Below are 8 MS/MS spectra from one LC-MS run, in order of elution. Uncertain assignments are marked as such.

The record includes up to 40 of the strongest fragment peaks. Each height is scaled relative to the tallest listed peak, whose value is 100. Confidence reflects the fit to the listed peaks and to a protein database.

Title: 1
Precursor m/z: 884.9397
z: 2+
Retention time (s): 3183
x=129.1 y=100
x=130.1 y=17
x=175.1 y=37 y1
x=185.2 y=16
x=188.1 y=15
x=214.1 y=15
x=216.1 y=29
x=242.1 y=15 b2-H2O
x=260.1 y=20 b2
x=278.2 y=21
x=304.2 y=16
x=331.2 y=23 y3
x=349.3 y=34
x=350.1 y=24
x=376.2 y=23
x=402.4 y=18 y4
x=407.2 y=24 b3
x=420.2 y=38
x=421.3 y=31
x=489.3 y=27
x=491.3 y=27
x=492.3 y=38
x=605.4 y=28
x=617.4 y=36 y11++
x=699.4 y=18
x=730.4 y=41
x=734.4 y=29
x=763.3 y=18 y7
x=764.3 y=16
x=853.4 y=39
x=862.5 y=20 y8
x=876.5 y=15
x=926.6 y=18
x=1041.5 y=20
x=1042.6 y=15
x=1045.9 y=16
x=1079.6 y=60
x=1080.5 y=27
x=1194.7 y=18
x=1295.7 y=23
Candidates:
- MKFEQDQVTM(ox)LAGVR, 98%

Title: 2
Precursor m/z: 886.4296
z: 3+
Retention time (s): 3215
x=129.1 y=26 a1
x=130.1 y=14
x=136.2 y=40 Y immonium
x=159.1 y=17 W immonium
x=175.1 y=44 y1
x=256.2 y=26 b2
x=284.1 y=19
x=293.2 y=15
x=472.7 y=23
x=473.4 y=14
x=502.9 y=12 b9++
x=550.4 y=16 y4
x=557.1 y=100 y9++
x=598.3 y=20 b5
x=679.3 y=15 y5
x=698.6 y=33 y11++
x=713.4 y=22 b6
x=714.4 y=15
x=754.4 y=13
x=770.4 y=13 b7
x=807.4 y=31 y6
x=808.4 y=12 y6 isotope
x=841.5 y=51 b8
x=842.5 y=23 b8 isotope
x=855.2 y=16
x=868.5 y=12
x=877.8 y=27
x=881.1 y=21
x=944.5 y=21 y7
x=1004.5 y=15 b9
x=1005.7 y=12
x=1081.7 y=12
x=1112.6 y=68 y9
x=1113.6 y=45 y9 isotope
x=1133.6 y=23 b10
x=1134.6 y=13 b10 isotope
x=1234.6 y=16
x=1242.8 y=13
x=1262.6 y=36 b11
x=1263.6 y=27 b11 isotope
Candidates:
- RVLNDDGAYEEPWPAHKELFDR, 99%

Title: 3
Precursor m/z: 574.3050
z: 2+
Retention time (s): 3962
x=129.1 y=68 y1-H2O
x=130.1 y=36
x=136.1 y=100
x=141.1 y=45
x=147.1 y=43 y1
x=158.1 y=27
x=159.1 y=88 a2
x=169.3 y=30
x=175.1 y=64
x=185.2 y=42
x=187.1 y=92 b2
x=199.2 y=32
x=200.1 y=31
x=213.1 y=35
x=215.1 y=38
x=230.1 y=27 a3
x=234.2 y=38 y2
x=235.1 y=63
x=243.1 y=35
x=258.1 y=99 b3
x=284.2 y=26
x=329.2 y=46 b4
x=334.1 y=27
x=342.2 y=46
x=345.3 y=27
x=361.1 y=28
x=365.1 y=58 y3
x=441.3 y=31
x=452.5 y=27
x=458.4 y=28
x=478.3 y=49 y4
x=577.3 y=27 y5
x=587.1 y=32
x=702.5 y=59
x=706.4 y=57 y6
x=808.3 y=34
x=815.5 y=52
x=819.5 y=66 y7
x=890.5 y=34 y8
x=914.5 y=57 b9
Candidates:
- ADAAIEVLMSK, 99%

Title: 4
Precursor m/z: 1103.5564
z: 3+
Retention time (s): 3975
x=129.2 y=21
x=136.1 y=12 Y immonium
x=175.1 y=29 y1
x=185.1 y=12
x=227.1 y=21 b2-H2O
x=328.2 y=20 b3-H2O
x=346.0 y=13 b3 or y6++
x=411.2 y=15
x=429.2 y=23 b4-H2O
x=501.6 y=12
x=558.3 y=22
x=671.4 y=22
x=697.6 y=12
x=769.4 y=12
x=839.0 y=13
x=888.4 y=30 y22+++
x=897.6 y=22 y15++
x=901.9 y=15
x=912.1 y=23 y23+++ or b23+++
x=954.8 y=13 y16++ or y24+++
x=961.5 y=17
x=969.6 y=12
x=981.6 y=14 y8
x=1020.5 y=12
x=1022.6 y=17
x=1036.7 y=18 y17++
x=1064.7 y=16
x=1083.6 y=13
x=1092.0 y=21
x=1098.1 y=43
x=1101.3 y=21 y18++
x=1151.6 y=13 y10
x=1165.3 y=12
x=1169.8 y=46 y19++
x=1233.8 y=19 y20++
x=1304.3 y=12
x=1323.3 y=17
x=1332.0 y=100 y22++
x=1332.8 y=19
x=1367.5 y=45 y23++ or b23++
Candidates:
- (ac)-TTTTEAPVKHEYDRIPYLVAYQNNSTVR, 90%

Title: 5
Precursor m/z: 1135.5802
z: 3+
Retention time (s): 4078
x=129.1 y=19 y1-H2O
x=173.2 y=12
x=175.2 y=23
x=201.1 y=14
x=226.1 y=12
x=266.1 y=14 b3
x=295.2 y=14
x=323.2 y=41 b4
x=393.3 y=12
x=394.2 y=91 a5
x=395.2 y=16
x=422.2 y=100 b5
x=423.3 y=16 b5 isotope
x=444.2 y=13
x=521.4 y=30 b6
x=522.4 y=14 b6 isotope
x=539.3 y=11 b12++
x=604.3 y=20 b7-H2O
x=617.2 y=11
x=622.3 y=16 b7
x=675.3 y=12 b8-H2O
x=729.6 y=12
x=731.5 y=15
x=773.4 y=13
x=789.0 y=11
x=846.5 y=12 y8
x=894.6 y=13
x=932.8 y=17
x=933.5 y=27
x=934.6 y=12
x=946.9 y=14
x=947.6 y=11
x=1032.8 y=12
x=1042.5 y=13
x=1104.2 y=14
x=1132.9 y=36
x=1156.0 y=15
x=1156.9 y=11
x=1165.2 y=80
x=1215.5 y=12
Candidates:
- (pyro)-QGPGVVTAGDIVPPAGVTVHNPDM(ox)HIATLNDKGK, 60%

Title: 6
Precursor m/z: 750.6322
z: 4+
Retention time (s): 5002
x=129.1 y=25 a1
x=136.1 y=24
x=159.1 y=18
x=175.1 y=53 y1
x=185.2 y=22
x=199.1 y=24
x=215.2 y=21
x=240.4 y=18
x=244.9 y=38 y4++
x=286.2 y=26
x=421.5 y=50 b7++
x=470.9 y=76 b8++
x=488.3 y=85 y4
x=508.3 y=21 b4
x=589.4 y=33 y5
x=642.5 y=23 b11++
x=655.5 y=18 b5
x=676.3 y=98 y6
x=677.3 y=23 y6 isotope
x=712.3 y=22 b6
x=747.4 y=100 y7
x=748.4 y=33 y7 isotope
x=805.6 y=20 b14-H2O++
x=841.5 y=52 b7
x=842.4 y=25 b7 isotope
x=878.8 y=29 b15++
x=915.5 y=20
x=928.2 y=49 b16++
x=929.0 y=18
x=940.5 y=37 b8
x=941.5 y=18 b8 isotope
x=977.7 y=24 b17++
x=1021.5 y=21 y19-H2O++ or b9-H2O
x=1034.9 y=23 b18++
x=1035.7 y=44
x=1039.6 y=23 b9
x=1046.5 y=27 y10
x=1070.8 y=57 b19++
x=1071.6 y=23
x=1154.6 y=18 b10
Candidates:
- RHTIFGEVVDEESQKVVDAIASTPTDR, 99%

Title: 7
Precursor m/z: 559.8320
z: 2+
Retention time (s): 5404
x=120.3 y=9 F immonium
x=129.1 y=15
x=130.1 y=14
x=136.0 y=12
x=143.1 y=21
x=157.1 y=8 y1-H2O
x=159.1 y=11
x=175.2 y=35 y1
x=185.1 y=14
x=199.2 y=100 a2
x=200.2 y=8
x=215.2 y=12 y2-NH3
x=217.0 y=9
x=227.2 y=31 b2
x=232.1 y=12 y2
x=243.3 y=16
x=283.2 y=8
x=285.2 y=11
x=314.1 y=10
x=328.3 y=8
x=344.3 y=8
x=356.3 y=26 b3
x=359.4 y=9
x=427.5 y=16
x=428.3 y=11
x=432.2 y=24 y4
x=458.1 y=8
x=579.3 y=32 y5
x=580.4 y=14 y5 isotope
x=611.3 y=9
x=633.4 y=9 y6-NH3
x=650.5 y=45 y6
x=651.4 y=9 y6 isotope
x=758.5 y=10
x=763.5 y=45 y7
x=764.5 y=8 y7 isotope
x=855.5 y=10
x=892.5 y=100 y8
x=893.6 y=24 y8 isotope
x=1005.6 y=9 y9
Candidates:
- LIELAFSLGR, 99%

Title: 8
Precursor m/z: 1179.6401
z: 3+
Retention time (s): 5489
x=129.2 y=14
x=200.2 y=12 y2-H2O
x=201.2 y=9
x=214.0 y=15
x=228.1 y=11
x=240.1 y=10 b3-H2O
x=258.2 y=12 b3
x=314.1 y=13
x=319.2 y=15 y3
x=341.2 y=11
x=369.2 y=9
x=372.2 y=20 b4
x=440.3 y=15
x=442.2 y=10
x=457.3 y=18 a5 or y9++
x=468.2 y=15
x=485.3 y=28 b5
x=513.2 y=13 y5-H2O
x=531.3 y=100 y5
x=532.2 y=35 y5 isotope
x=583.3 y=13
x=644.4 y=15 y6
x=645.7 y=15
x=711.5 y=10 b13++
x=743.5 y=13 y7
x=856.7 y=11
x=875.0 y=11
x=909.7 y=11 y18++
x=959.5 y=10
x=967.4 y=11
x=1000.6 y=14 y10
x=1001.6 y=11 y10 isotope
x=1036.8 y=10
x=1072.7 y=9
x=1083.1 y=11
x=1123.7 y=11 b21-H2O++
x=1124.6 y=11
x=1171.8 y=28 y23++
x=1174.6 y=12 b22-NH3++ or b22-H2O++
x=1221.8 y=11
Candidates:
- ASVNIKPLEDKILVQANEAETTTASGLVIPDTAK, 90%

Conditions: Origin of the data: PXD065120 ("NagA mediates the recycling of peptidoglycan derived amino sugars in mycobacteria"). The specimen is from Mycolicibacterium smegmatis. Recorded for this sample: material: whole cells; medium: Middlebrook 7H9; time: mid-exponential phase (OD600 0.8); genotype: wild type. Digestion protease: trypsin. The spectra were recorded on Orbitrap Fusion. Fragment tolerance: 0.5 m/z.